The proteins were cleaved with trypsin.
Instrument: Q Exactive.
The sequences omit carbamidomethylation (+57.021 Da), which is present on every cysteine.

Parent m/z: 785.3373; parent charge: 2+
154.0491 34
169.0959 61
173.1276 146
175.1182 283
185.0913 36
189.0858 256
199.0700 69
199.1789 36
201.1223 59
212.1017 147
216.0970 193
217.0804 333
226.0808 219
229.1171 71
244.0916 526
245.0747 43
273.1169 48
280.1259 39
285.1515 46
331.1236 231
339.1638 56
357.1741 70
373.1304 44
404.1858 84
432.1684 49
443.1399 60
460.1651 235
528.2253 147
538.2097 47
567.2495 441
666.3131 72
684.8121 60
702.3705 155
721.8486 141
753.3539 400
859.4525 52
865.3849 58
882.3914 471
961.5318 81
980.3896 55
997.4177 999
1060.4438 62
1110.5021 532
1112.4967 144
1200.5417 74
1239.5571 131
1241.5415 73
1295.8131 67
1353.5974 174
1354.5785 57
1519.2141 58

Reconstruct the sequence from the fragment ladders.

The precursor has m/z 785.3373 and charge 2+, which gives a neutral mass of 1568.660 Da.

y ions: C-terminus first, starting mass water plus a proton (19.018):
y1 175.1182: +156.1004 = R
y3 404.1858: +229.0676 = a gap (could be D + N, in either order)
y4 567.2495: +163.0637 = Y
y5 666.3131: +99.0636 = V
y6 753.3539: +87.0408 = S
y7 882.3914: +129.0375 = E
y8 997.4177: +115.0263 = D
y9 1110.5021: +113.0844 = L/I
y11 1353.5974: +243.0953 = a gap (could be D + Q, or E + N, or G + W, in either order)
Step from the last y ion to MH+: 216.07 = a gap (could be D + T, or E + S, in either order)

The b ions, taken from the N-terminus, build up from a proton (1.007):
b2 217.0804: +216.0731 = a gap (could be D + T, or E + S, in either order)
b3 331.1236: +114.0432 = N
b4 460.1651: +129.0415 = E

These steps get as far as (216.0731 Da)NELDESVY(229.0676 Da)R, leaving the gaps open. Read L as L or I.

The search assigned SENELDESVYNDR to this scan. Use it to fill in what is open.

- SE: calculated 216.075, observed 216.0731
- ND: calculated 229.070, observed 229.0676
The whole peptide comes to 1568.659 Da, against 1568.660 measured.

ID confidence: 99%
Annotated peaks:
997.42,y8
1110.50,y9
244.09,int. EN
882.39,y7
567.25,y4
753.35,y6
217.08,b2
175.12,y1
189.09,a2
460.17,b4
331.12,b3
226.08,int. EN-H2O
216.10,int. EN-CO
1353.60,y11
404.19,y3
666.31,y5
229.12,int. LD
357.17,int. NEL
199.07,b2-H2O
443.14,b4-NH3
201.12,int. LD-CO
339.16,int. NEL-H2O
980.39,y8-NH3
432.17,a4
273.12,y2-NH3
245.07,int. DE